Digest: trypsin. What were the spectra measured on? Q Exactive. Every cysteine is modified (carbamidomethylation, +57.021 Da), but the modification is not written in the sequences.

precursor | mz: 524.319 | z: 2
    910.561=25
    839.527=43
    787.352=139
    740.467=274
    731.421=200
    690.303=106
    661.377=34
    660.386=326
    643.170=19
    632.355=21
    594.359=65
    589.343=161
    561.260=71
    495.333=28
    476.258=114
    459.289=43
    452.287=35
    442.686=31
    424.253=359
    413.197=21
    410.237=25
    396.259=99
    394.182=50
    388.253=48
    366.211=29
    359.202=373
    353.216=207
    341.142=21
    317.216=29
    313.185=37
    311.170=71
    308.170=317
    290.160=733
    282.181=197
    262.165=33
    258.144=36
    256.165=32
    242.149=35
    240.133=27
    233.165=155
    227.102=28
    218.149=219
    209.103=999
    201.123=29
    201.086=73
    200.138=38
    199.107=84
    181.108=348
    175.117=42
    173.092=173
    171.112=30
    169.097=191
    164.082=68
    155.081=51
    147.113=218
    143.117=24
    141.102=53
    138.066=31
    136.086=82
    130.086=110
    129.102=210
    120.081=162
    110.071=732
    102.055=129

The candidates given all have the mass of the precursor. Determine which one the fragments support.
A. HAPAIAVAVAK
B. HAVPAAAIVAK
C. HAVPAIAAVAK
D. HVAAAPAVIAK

C. Matching b and y ions: 10 for A, 11 for B, 15 for C and 6 for D.

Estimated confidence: 0.99
Matched peaks: 110.071 H immonium, 129.102 y1-H2O, 130.086 y1-NH3, 141.102 internal-PA-CO, 143.117 internal-AV-CO, 147.113 y1, 169.097 internal-PA, 171.112 internal-AV, 181.108 a2, 200.138 y2-H2O, 201.123 y2-NH3, 209.103 b2, 218.149 y2, 242.149 internal-AAV, 256.165 internal-AIA, 282.181 internal-PAI, 290.160 b3-H2O, 308.170 b3, 313.185 internal-AAVA, 317.216 y3, 353.216 internal-PAIA, 366.211 b8 2+, 388.253 y4, 424.253 internal-PAIAA, 459.289 y5, 476.258 b5, 589.343 b6, 660.386 b7, 731.421 b8, 740.467 y8, 839.527 y9, 910.561 y10